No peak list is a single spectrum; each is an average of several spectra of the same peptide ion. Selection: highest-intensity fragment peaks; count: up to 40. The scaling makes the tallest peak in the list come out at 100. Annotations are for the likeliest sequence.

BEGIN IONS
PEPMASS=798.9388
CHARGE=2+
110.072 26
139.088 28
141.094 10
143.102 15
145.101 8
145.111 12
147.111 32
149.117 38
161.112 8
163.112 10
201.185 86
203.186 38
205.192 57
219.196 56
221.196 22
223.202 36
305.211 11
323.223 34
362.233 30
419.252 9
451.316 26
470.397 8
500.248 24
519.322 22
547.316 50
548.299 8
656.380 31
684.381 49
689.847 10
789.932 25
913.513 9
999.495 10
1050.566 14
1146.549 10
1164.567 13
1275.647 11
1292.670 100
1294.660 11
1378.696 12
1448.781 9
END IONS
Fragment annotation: y1 at 451.316, y6 at 913.513, y7 at 1050.566, b1 at 362.233, b2 at 419.252, b3 at 547.316, b4 at 684.381, b8 at 999.495, b8++ at 500.248, b9 at 1146.549, a3 at 519.322, a4 at 656.380, p-H2O++ at 789.932, imm. H at 110.072, tag ion at 305.211
Best candidate: [+304.2054]-GGQHSGGNFK[+304.2054] (secure, 99%)
PTMs: an iTRAQ 8-plex tag on the N-terminus and an iTRAQ 8-plex tag on K10
Monoisotopic mass: 1595.8630 Da

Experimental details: The sample is from Escherichia coli. Peptide fragmentation: HCD.